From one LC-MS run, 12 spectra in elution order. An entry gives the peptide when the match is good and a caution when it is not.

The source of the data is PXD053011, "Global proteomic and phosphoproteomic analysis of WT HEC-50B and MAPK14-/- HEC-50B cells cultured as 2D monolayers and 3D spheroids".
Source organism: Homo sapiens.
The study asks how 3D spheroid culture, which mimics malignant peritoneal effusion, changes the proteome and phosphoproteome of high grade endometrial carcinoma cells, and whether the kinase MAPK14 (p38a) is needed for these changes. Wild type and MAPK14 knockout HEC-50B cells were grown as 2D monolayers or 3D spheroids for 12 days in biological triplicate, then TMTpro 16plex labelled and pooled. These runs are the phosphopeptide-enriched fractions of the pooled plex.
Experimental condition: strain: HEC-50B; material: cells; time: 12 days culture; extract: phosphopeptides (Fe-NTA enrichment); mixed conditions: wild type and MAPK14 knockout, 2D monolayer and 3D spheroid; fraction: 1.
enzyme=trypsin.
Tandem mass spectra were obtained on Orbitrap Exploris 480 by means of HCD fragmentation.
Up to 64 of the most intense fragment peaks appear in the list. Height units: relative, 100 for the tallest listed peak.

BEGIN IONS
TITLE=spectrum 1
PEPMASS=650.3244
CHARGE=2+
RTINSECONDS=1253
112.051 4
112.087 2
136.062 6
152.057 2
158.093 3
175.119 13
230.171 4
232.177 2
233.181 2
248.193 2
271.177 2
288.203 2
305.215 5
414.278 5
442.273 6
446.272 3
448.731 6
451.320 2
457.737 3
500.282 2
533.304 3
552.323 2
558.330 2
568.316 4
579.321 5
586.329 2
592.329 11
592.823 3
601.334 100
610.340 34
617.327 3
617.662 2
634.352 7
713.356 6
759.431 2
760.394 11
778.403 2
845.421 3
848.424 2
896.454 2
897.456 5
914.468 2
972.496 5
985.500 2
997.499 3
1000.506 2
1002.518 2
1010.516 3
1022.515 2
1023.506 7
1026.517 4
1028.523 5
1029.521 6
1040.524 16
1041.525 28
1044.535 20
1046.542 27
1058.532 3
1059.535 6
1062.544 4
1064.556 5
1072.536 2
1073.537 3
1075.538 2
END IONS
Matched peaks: 175.119 -> y1, 288.203 -> y2, 446.272 -> y4, 533.304 -> y5, 634.352 -> y6, 442.273 -> b1, 158.093 -> y1-NH3, 271.177 -> y2-NH3, 617.327 -> y6-NH3, 760.394 -> y8-H3PO4, 568.316 -> b3-H3PO4, 914.468 -> b7-H3PO4, 457.737 -> b7-H3PO4++, 414.278 -> a1, 601.334 -> parent-H3PO4++, 112.087 -> immonium R-NH3, 305.215 -> cleaved tag
Assignment: (tmtpro)-HGS(ph)TSGTLR - very likely, 95%
Protein: Son of sevenless homolog 2 (SOS2, Q07890)
Location: 1045-1053
Taxon: Homo sapiens

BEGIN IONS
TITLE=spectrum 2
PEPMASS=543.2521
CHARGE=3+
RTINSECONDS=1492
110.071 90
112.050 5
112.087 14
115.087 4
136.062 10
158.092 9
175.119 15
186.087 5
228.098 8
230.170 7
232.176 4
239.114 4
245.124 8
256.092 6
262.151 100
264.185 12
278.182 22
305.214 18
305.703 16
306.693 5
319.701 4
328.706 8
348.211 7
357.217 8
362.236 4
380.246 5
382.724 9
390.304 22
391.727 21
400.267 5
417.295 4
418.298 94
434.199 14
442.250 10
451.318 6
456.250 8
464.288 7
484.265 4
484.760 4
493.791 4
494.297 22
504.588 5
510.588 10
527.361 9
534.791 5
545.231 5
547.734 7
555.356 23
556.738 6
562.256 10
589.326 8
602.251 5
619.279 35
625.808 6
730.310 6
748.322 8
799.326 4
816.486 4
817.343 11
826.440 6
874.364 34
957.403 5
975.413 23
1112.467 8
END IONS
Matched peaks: 175.119 -> y1, 262.151 -> y2, 434.199 -> y4, 562.256 -> y5, 619.279 -> y6, 748.322 -> y7, 418.298 -> b1, 555.356 -> b2, 278.182 -> b2++, 328.706 -> b3++, 357.217 -> b4++, 158.092 -> y1-NH3, 245.124 -> y2-NH3, 545.231 -> y5-NH3, 602.251 -> y6-NH3, 730.310 -> y7-H2O, 817.343 -> y8-H3PO4, 874.364 -> y9-H3PO4, 975.413 -> y10-H3PO4, 1112.467 -> y11-H3PO4, 556.738 -> y11-H3PO4++, 319.701 -> b3-H2O++, 348.211 -> b4-H2O++, 391.727 -> b5-H3PO4++, 456.250 -> b6-H3PO4++, 484.760 -> b7-H3PO4++, 390.304 -> a1, 527.361 -> a2, 510.588 -> parent-H3PO4+++, 186.087 -> GQ internal, 239.114 -> HT internal, 110.071 -> immonium H, 112.087 -> immonium R-NH3, 305.214 -> cleaved tag
Assignment: (tmtpro)-LHTGS(ph)EGQGDSR - near certain, 98%
Protein: Rap1 GTPase-activating protein 2 (RAP1GAP2, Q684P5)
Location: 570-581
Taxon: Homo sapiens

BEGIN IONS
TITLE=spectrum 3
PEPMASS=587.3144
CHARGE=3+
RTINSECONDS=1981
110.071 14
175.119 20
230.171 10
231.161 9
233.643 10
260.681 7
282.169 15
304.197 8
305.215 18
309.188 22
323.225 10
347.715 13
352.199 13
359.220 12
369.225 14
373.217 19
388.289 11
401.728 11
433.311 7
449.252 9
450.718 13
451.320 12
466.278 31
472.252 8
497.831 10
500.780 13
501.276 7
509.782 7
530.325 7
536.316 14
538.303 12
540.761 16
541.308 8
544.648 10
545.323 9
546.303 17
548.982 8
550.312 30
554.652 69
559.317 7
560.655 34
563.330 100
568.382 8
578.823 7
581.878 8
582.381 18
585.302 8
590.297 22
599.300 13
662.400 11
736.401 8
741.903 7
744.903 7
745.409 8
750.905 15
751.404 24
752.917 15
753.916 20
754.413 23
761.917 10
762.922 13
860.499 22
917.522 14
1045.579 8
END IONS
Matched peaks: 175.119 -> y1, 369.225 -> y3, 466.278 -> y4, 233.643 -> y4++, 563.330 -> y5, 282.169 -> y5++, 662.400 -> y6, 860.499 -> y8, 917.522 -> y9, 1045.579 -> y10, 231.161 -> b1++, 450.718 -> b5++, 599.300 -> b8++, 352.199 -> y3-NH3, 449.252 -> y4-NH3, 546.303 -> y5-NH3, 309.188 -> b3-H3PO4++, 373.217 -> b4-H3PO4++, 401.728 -> b5-H3PO4++, 500.780 -> b7-H3PO4++, 540.761 -> b7-H2O++, 550.312 -> b8-H3PO4++, 590.297 -> b8-H2O++, 554.652 -> parent-H3PO4+++, 305.215 -> cleaved tag
Assignment: (tmtpro)-RSS(ph)QGPTVPPPPR - likely, 70% / (tmtpro)-RS(ph)SQGPTVPPPPR - long shot, 20%
The peaks do not settle the modification site.
Protein: Transmembrane protein 163 (TMEM163, Q8TC26)
Location: 10-22
Taxon: Homo sapiens

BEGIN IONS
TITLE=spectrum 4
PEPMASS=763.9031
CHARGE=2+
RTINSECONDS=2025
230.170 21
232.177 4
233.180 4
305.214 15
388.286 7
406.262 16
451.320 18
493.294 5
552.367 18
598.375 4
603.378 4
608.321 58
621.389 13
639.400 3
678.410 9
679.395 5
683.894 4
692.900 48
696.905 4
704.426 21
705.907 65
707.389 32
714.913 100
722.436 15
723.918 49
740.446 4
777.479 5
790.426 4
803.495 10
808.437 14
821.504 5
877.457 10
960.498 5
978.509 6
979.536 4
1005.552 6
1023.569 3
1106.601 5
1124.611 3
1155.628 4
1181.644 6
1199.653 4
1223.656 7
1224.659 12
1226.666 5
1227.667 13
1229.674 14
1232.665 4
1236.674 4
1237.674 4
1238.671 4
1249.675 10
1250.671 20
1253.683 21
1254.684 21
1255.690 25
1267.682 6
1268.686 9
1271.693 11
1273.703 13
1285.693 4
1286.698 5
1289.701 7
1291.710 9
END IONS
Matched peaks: 451.320 -> y1, 552.367 -> y2, 406.262 -> b1, 493.294 -> b2, 608.321 -> b3, 707.389 -> b4, 808.437 -> b5, 621.389 -> y3-H3PO4, 722.436 -> y4-H3PO4, 821.504 -> y5-H3PO4, 1023.569 -> y7-H3PO4, 790.426 -> b5-H2O, 877.457 -> b6-H3PO4, 978.509 -> b7-H3PO4, 679.395 -> a4, 714.913 -> parent-H3PO4++, 305.214 -> cleaved tag
Assignment: (tmtpro)-TSDVTS(ph)TK(tmtpro) - very likely, 90% / (tmtpro)-TSDVT(ph)STK(tmtpro) - long shot, 5%
The peaks do not settle the modification site.
Protein: Probable ATP-dependent RNA helicase DDX6 (DDX6, P26196)
Location: 87-94
Taxon: Homo sapiens

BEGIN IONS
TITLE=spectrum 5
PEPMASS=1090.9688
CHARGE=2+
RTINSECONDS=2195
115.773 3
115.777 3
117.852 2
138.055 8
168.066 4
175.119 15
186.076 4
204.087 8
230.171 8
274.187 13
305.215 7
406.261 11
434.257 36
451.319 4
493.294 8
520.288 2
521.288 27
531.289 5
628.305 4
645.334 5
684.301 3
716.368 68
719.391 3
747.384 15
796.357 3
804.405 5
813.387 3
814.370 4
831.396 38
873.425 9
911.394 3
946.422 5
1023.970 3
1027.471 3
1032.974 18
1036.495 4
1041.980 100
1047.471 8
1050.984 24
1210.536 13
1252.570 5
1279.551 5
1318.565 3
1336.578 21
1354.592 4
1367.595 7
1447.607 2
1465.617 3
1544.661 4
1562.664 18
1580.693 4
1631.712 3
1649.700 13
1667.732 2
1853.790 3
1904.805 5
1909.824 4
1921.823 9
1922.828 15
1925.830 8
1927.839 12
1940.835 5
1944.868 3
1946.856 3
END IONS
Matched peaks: 175.119 -> y1, 274.187 -> y2, 531.289 -> y4, 645.334 -> y5, 716.368 -> y6, 831.396 -> y7, 946.422 -> y8, 1047.471 -> y9, 1210.536 -> y10, 434.257 -> b1, 521.288 -> b2, 747.384 -> b4, 804.405 -> b5, 628.305 -> y5-NH3, 813.387 -> y7-H2O, 814.370 -> y7-NH3, 1279.551 -> y11-H3PO4, 1336.578 -> y12-H3PO4, 1465.617 -> y13-H3PO4, 1562.664 -> y14-H3PO4, 1649.700 -> y15-H3PO4, 873.425 -> b6-H3PO4, 1036.495 -> b7-H3PO4, 1252.570 -> b9-H3PO4, 1367.595 -> b10-H3PO4, 406.261 -> a1, 493.294 -> a2, 719.391 -> a4, 1041.980 -> parent-H3PO4++, 305.215 -> cleaved tag
Assignment: (tmtpro)-ESPEGS(ph)YTDDANQEVR - near certain, 99%
Protein: Formin-binding protein 1-like (FNBP1L, Q5T0N5)
Location: 500-515
Taxon: Homo sapiens

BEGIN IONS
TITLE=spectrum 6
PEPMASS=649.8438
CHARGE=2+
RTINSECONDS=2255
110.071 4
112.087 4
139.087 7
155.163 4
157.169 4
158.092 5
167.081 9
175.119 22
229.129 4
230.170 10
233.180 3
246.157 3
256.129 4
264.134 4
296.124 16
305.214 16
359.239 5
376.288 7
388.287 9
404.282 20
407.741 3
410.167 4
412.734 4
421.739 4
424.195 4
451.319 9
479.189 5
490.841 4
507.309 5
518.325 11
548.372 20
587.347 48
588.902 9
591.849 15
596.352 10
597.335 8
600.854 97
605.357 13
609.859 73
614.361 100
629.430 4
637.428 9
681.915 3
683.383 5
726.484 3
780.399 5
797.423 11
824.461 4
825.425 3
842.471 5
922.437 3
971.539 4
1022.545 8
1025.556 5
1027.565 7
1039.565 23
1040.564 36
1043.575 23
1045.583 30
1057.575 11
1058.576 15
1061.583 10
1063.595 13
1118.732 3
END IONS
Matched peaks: 175.119 -> y1, 246.157 -> y2, 359.239 -> y3, 614.361 -> y6, 404.282 -> b1, 518.325 -> b2, 158.092 -> y1-NH3, 229.129 -> y2-NH3, 596.352 -> y6-H2O, 597.335 -> y6-NH3, 683.383 -> y7-H3PO4, 797.423 -> y8-H3PO4, 587.347 -> b3-H3PO4, 842.471 -> b6-H3PO4, 922.437 -> b6-H2O, 376.288 -> a1, 600.854 -> parent-H3PO4++, 256.129 -> PGT internal, 112.087 -> immonium R-NH3, 305.214 -> cleaved tag
Assignment: (tmtpro)-VNS(ph)PGTLAR - near certain, 99%
Protein: Smoothelin (SMTN, P53814)
Location: 512-520
Taxon: Homo sapiens

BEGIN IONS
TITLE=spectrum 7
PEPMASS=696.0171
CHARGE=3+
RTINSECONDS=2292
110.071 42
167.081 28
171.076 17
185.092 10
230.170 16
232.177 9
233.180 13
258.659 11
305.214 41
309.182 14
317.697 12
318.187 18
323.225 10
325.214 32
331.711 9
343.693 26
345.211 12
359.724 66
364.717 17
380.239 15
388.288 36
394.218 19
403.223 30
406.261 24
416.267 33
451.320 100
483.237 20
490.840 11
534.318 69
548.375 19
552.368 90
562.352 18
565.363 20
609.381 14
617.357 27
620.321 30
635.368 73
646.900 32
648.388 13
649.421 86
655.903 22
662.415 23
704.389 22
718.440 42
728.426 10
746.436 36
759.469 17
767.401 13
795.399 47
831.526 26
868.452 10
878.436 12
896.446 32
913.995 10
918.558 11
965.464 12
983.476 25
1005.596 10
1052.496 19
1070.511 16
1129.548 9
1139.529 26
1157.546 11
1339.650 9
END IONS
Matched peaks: 451.320 -> y1, 552.368 -> y2, 649.421 -> y3, 325.214 -> y3++, 406.261 -> b1, 534.318 -> b2, 635.368 -> b3, 795.399 -> b4, 896.446 -> b5, 983.476 -> b6, 1070.511 -> b7, 1157.546 -> b8, 718.440 -> y4-H3PO4, 359.724 -> y4-H3PO4++, 831.526 -> y5-H3PO4, 416.267 -> y5-H3PO4++, 918.558 -> y6-H3PO4, 1005.596 -> y7-H3PO4, 617.357 -> b3-H2O, 878.436 -> b5-H2O, 965.464 -> b6-H2O, 1052.496 -> b7-H2O, 1139.529 -> b8-H2O, 1339.650 -> b10-H3PO4, 767.401 -> a4, 868.452 -> a5, 1129.548 -> a8, 305.214 -> cleaved tag
Assignment: (tmtpro)-TQTC(cam)TSSSLS(ph)PTK(tmtpro) - near certain, 99%
Protein: E3 ubiquitin-protein ligase TRIM8 (TRIM8, Q9BZR9)
Location: 312-324
Taxon: Homo sapiens

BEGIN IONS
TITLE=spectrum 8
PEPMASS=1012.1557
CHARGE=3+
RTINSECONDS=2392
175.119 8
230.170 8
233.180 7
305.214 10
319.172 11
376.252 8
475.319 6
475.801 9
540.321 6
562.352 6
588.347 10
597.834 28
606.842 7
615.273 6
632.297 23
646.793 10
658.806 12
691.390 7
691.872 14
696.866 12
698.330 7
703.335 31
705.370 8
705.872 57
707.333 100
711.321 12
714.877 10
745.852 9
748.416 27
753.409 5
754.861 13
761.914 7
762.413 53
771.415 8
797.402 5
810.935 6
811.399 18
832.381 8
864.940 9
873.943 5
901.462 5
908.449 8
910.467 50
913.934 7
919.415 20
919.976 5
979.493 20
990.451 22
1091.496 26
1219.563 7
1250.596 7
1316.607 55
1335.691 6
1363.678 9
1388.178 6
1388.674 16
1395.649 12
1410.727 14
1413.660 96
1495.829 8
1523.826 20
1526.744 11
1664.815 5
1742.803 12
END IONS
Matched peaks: 175.119 -> y1, 319.172 -> y3, 632.297 -> y6, 703.335 -> y7, 832.381 -> y8, 919.415 -> y9, 990.451 -> y10, 1091.496 -> y11, 1219.563 -> y12, 1316.607 -> y13, 658.806 -> y13++, 1413.660 -> y14, 707.333 -> y14++, 1526.744 -> y15, 1742.803 -> y17, 754.861 -> b8++, 811.399 -> b9++, 908.449 -> b11++, 1250.596 -> b18++, 615.273 -> y6-NH3, 1395.649 -> y14-H2O, 698.330 -> y14-H2O++, 475.801 -> b4-H3PO4++, 540.321 -> b5-H3PO4++, 597.834 -> b6-H3PO4++, 1410.727 -> b8-H3PO4, 705.872 -> b8-H3PO4++, 745.852 -> b8-H2O++, 1523.826 -> b9-H3PO4, 762.413 -> b9-H3PO4++, 810.935 -> b10-H3PO4++, 979.493 -> parent-H3PO4+++, 305.214 -> cleaved tag
Assignment: (tmtpro)-GSK(tmtpro)S(ph)EDSELPPQTASEAPSEGSR - toss-up, 50% / (tmtpro)-GS(ph)K(tmtpro)SEDSELPPQTASEAPSEGSR - toss-up, 45%
The peaks do not settle the modification site.
Protein: SH3 and PX domain-containing protein 2A (SH3PXD2A, Q5TCZ1)
Location: 794-816
Taxon: Homo sapiens

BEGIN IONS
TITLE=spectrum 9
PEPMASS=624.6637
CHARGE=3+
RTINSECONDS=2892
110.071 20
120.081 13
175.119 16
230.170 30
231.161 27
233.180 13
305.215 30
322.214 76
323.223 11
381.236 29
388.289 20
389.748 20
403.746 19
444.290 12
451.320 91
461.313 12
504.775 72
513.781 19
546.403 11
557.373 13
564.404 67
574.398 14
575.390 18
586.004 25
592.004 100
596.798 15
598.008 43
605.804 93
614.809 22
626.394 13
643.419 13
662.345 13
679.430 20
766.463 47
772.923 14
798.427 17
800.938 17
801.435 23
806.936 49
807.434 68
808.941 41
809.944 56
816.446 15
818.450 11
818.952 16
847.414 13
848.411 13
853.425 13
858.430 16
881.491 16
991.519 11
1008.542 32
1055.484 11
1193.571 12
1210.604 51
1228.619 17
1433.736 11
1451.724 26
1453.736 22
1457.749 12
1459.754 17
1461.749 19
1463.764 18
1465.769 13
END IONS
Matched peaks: 451.320 -> y1, 564.404 -> y2, 679.430 -> y3, 766.463 -> y4, 881.491 -> y5, 461.313 -> b1, 231.161 -> b1++, 574.398 -> b2, 557.373 -> b2-NH3, 643.419 -> b3-H3PO4, 322.214 -> b3-H3PO4++, 403.746 -> b4-H3PO4++, 1008.542 -> b6-H3PO4, 504.775 -> b6-H3PO4++, 1210.604 -> b8-H3PO4, 605.804 -> b8-H3PO4++, 662.345 -> b9-H3PO4++, 546.403 -> a2, 592.004 -> parent-H3PO4+++, 305.215 -> cleaved tag
Assignment: (tmtpro)-RLS(ph)YSDSDLK(tmtpro) - near certain, 99%
Protein: Protein tyrosine phosphatase domain-containing protein 1 (PTPDC1, A2A3K4)
Location: 390-399
Taxon: Homo sapiens

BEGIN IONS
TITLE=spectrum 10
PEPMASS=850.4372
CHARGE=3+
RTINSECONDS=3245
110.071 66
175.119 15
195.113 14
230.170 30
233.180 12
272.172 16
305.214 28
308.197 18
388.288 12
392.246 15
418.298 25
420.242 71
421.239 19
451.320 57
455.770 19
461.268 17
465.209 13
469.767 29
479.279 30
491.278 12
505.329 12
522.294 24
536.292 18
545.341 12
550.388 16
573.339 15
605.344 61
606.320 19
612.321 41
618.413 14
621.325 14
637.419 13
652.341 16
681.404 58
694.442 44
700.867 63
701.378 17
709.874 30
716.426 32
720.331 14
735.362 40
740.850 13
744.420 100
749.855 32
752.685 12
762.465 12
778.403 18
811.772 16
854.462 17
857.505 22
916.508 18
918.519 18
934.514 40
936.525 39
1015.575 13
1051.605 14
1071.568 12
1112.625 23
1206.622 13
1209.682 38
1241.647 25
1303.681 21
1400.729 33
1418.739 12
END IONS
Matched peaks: 175.119 -> y1, 272.172 -> y2, 681.404 -> y6, 420.242 -> y8++, 936.525 -> y9, 749.855 -> y15++, 392.246 -> b1, 479.279 -> b2, 744.420 -> b5, 1051.605 -> b8, 918.519 -> y9-H2O, 1206.622 -> y13-H3PO4, 1303.681 -> y14-H3PO4, 652.341 -> y14-H3PO4++, 1400.729 -> y15-H3PO4, 700.867 -> y15-H3PO4++, 740.850 -> y15-H2O++, 854.462 -> y18-H3PO4++, 461.268 -> b2-H2O, 716.426 -> a5, 308.197 -> PPL internal, 573.339 -> PPAPPL internal, 305.214 -> cleaved tag
Assignment: (tmtpro)-SSPPAPPLPPGSGS(ph)PGTPQALPR - very likely, 90% / (tmtpro)-SSPPAPPLPPGS(ph)GSPGTPQALPR - long shot, 5%
The peaks do not settle the modification site.
Protein: SH3 domain-binding protein 1 (SH3BP1, Q9Y3L3)
Location: 585-607
Taxon: Homo sapiens

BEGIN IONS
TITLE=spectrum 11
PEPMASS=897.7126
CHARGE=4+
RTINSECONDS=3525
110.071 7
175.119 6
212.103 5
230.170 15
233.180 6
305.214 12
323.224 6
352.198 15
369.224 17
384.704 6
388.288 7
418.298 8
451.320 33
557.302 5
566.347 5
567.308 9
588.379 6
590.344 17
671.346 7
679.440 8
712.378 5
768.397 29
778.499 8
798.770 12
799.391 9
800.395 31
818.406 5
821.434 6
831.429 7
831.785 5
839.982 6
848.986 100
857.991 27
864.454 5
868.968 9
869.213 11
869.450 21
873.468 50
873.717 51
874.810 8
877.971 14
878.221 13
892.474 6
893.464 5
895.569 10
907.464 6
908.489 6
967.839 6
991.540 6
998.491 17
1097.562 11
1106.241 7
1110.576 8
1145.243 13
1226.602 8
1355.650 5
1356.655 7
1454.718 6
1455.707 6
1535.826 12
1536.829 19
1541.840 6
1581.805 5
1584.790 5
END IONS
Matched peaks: 175.119 -> y1, 369.224 -> y3, 557.302 -> y5, 671.346 -> y6, 768.397 -> y7, 384.704 -> y7++, 869.450 -> y8, 998.491 -> y9, 1097.562 -> y10, 1226.602 -> y11, 1355.650 -> y12, 1454.718 -> y13, 418.298 -> b1, 590.344 -> b3, 821.434 -> b6, 352.198 -> y3-NH3, 893.464 -> parent-NH3++++, 305.214 -> cleaved tag, 1356.655 -> y12 isotope
Assignment: (tmtpro)-LGDSSGPALK(tmtpro)RS(ph)FEVEEVETPNSTPPR - toss-up, 60% / (tmtpro)-LGDS(ph)SGPALK(tmtpro)RSFEVEEVETPNSTPPR - long shot, 25% / (tmtpro)-LGDSS(ph)GPALK(tmtpro)RSFEVEEVETPNSTPPR - long shot, 15%
The peaks do not settle the modification site.
Protein: Septin-9 (SEPTIN9, Q9UHD8)
Location: 19-45
Taxon: Homo sapiens

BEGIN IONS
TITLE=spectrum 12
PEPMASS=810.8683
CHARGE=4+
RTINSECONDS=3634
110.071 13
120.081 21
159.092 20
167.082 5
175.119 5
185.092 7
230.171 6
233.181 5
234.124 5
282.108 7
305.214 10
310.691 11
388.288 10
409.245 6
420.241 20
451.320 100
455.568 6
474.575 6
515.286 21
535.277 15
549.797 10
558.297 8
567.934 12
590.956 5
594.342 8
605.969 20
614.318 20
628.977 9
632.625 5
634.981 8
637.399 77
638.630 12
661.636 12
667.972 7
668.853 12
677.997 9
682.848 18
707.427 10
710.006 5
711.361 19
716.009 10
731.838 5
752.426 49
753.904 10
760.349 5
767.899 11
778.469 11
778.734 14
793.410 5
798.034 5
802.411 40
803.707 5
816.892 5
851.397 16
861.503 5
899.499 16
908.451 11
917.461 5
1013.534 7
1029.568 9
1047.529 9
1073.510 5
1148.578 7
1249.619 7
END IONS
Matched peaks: 451.320 -> y1, 637.399 -> y2, 752.426 -> y3, 899.499 -> y4, 1013.534 -> y5, 420.241 -> b1, 409.245 -> b4++, 1029.568 -> b6, 515.286 -> b6++, 731.838 -> b9++, 760.349 -> b10++, 816.892 -> b11++, 310.691 -> y2-NH3++, 549.797 -> b7-H3PO4++, 614.318 -> b8-H3PO4++, 682.848 -> b9-H3PO4++, 711.361 -> b10-H3PO4++, 767.899 -> b11-H3PO4++, 851.397 -> b12-H3PO4++, 110.071 -> immonium H, 120.081 -> immonium F, 159.092 -> immonium W, 305.214 -> cleaved tag
Assignment: (tmtpro)-DIQRPDS(ph)EHGLS(ph)PDSENFDWK(tmtpro) - very likely, 90% / (tmtpro)-DIQRPDS(ph)EHGLSPDS(ph)ENFDWK(tmtpro) - long shot, 10%
The peaks do not settle the modification site.
Protein: Adenomatous polyposis coli protein (APC, P25054)
Location: 2082-2102
Taxon: Homo sapiens
Probably co-isolated: (tmtpro)-TTSIATTTTTTTESVEEVVR/3 at m/z 811.10, with 175.119 -> y1, 594.342 -> b3, 707.427 -> b4, 1047.529 -> y9, 1148.578 -> y10